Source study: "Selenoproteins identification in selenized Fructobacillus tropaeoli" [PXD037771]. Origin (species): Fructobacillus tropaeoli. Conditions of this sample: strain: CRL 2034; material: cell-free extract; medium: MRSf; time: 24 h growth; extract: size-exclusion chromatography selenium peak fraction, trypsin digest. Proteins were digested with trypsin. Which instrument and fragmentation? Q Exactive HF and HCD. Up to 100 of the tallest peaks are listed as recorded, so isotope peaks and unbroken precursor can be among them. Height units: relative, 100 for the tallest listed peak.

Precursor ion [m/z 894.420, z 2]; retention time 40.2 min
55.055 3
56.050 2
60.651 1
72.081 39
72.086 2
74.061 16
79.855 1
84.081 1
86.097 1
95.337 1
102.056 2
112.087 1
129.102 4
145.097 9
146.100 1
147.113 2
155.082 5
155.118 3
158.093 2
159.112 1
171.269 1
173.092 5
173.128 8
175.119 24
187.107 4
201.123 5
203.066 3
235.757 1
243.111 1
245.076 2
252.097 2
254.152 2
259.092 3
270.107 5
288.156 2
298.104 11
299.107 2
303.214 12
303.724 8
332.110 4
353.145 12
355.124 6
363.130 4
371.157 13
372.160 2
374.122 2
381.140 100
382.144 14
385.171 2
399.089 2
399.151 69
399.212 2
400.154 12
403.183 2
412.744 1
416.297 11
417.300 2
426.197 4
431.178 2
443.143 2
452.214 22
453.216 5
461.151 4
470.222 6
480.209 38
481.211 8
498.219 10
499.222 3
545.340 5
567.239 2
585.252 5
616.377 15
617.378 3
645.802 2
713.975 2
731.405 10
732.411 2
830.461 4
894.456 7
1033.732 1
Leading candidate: [Gln->pyro-Glu]-QDATVSDEEVDAEIKR
Confidence in the match: firm
Chemical formula: C73H118N20O32; Theoretical neutral mass: 1786.8221 Da; Bond coverage: 10 of 15; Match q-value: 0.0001; Source protein: Trigger factor (tig, A0A3F3GZ32); Species: Fructobacillus tropaeoli
Fragment matches:
immonium V: 72.081
immonium T: 74.061
immonium K-NH3: 84.081
immonium L/I: 86.097
immonium E: 102.056
immonium R-NH3: 112.087
AT-CO internal: 145.097
AT-CO internal isotope: 146.100
AT-H2O internal: 155.082
y1-NH3: 158.093
VS-CO internal: 159.112
AT internal: 173.092
TV-CO internal: 173.128
y1: 175.119
VS internal: 187.107
TV internal: 201.123
SD internal: 203.066
DE internal: 245.076
EE internal: 259.092
a3: 270.107
TVS internal: 288.156
b3: 298.104
b3 isotope: 299.107
y2: 303.214
SDE internal: 332.110
a4: 371.157
a4 isotope: 372.160
DEE internal: 374.122
b4-H2O: 381.140
b4-H2O isotope: 382.144
b4: 399.151
b4 isotope: 400.154
TVSD internal: 403.183
y3: 416.297
y3 isotope: 417.300
VSDE internal: 431.178
SDEE internal: 461.151
a5: 470.222
b5-H2O: 480.209
b5-H2O isotope: 481.211
b5: 498.219
b5 isotope: 499.222
y4: 545.340
b6-H2O: 567.239
b6: 585.252
y5: 616.377
y5 isotope: 617.378
y6: 731.405
y6 isotope: 732.411